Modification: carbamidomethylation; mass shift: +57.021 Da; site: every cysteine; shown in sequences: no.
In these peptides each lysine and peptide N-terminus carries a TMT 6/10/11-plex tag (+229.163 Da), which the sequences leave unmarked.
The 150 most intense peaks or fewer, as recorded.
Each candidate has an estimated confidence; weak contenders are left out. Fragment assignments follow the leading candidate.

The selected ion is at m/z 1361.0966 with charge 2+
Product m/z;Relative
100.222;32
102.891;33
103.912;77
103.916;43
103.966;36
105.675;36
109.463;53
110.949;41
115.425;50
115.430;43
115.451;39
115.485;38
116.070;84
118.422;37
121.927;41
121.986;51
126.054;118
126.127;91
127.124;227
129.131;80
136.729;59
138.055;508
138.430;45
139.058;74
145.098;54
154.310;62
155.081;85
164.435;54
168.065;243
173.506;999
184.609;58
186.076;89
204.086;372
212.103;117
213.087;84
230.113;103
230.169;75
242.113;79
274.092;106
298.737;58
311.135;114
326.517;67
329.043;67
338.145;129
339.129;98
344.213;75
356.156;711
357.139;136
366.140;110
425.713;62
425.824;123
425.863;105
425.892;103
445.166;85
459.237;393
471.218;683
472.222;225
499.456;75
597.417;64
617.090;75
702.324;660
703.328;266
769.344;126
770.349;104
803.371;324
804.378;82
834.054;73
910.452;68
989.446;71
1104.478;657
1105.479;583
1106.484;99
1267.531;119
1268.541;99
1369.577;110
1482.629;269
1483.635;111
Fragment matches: y1 +P = 116.070 | y2 +N = 230.113 | y5 +PGS = 471.218 | b1 +N = 344.213 | b2 +D = 459.237 | b4 +QD = 702.324 | b5 +T = 803.371 | b6 +W = 989.446 | b7 +D = 1104.478 | b8 +Y = 1267.531 | b10 +TN = 1482.629 | y2-H2O = 212.103 | y2-NH3 = 213.087 | y4-H2O = 356.156 | y4-NH3 = 357.139 | int PG = 155.081 | int PGS = 242.113 | tag ion = 230.169 | tag reporter = 126.127 | tag reporter = 127.124 | tag reporter = 129.131 | y5 13C = 472.222 | b4 13C = 703.328 | b5 13C = 804.378 | b7 13C = 1105.479 | b7 13C2 = 1106.484 | b8 13C = 1268.541 | b10 13C = 1483.635
Peptide candidates:
- NDQDTWDYTNPNLSGQGDPGSNP (near certain, 99%)
Modified residues: only the fixed ones | Elemental formula: C111[13C]4H166N31[15N]O45 | Calculated mass: 2720.1789 Da | Precursor mass error: -0.1 ppm | Cleavages seen: 11 of 22 | From protein: Heterogeneous nuclear ribonucleoprotein L (HNRNPL, P14866) | Position in protein: 278-300 | Peptide ends: one end was not made by the enzyme | Order not shown by the fragments: Q3-D4, T9-N10, P11-D18, P19-S21

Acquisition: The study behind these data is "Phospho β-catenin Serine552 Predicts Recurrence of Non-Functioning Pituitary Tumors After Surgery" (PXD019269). Organism of origin: Homo sapiens. Phosphoproteomic comparison of non-functioning pituitary neuroendocrine tumours grouped as non-invasive/non-recurrent, invasive and recurrent, aiming to find phosphorylation markers of recurrence after surgery. Tumour lysates were pooled per subgroup, TMT 4-plex labelled, combined, fractionated into 12 fractions and each fraction run in duplicate. The sample: material: pituitary tumour tissue; clinical group: non-functioning pituitary tumour; extract: TiO2 phosphopeptide enrichment; tmt channels: non-invasive/non-recurrent (126), invasive (127, 129), recurrent (130); fraction: bRPLC fraction 5. The protease here was trypsin. Data were collected with HCD fragmentation on LTQ Orbitrap.